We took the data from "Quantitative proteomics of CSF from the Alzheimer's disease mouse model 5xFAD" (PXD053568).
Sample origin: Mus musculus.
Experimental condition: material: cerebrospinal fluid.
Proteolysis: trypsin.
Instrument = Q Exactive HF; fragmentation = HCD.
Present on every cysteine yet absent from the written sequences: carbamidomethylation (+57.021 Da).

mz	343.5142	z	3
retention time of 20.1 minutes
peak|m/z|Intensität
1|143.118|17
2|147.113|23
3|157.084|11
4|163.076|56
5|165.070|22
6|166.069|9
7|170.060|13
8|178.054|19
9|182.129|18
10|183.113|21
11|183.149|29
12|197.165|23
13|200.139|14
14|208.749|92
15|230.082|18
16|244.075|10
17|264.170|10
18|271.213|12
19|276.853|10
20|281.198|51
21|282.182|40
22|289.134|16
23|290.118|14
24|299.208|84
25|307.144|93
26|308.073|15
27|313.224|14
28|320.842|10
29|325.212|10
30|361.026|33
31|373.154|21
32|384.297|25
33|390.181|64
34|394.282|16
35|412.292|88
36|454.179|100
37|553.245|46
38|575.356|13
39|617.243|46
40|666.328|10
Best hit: KAVLYM[Oxidation]CK
Probability: 99%
Share of listed intensity explained: 65%
Backbone bonds with an ion: 6 of 7
Protein: Prostaglandin-H2 D-isomerase (Ptgds, O09114)
Residues: 59-66
Neutral mass: 1027.521 Da
Labelled peaks:
* 147.113 = y1
* 182.129 = b2-H2O
* 183.113 = b2-NH3
* 200.139 = b2
* 271.213 = a3
* 281.198 = b3-H2O
* 282.182 = b3-NH3
* 289.134 = y2-H2O
* 290.118 = y2-NH3
* 299.208 = b3
* 307.144 = y2
* 308.073 = internal M[Oxidation]C
* 384.297 = a4
* 390.181 = y3-CH4SO
* 394.282 = b4-H2O
* 412.292 = b4
* 454.179 = y3
* 553.245 = y4-CH4SO
* 575.356 = b5
* 617.243 = y4
* 666.328 = y5-CH4SO